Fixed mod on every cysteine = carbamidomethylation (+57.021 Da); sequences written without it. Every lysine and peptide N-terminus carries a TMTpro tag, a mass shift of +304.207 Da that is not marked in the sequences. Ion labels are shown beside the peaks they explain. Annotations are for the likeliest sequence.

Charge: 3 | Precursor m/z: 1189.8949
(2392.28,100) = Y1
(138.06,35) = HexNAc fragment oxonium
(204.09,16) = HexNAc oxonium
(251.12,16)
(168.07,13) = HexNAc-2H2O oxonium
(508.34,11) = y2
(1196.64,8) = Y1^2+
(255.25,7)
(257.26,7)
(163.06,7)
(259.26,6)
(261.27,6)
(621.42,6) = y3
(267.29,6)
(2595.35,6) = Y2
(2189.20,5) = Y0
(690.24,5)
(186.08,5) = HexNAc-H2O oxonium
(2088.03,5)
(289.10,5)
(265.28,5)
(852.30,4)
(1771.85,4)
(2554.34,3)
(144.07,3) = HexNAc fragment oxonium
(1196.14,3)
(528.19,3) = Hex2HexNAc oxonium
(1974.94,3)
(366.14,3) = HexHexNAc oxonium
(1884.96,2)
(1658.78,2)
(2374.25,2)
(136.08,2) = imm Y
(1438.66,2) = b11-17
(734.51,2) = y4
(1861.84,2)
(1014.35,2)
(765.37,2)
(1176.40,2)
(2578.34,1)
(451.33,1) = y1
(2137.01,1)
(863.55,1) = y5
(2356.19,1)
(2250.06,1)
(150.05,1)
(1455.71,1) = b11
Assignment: EAGN[Glycan:HexNAc2Hex6]ITTDGYEILGK
Assignment confidence: 90%
PTMs: an N-glycan of composition HexNAc2Hex6 on N4 | Elemental formula: C136[13C]14H245N21[15N]4O72 | Calculated monoisotopic mass: 3566.6629 Da | Bond coverage: 5 of 14

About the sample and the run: Taxon: Cricetulus griseus. The proteins had been digested by trypsin. Spectra were acquired on timsTOF Pro.